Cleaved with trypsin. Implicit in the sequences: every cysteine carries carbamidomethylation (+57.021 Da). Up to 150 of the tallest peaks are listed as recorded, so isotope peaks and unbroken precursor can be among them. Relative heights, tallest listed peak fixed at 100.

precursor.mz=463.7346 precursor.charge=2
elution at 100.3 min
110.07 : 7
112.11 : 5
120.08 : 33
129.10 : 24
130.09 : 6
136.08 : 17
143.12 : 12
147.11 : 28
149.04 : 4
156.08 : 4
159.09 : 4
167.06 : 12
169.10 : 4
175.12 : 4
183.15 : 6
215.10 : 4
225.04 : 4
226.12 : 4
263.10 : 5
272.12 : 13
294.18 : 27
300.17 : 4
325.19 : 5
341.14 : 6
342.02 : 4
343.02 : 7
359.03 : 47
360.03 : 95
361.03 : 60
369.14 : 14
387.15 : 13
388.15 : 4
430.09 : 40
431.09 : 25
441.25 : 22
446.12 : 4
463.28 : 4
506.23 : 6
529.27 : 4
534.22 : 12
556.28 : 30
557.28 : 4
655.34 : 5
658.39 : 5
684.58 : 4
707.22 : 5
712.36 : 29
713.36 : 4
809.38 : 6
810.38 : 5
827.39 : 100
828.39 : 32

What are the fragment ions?
* 120.08 = immonium F
* 129.10 = y1-H2O
* 130.09 = y1-NH3
* 147.11 = y1
* 215.10 = b2
* 272.12 = b3
* 294.18 = y2
* 387.15 = int(N[Deamidated]GVD)
* 388.15 = int(N[Deamidated]GVD) isotope
* 441.25 = y3
* 556.28 = y4
* 557.28 = y4 isotope
* 655.34 = y5
* 712.36 = y6
* 713.36 = y6 isotope
* 809.38 = y7-H2O
* 810.38 = y7-H2O isotope
* 827.39 = y7
* 828.39 = y7 isotope

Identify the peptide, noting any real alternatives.
VN[Deamidated]GVDFFK
Confidence: 99%

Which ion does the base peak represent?
The ion y7 gives the peak at m/z 827.39; it corresponds to the last 7 residues (NGVDFFK), charge 1+.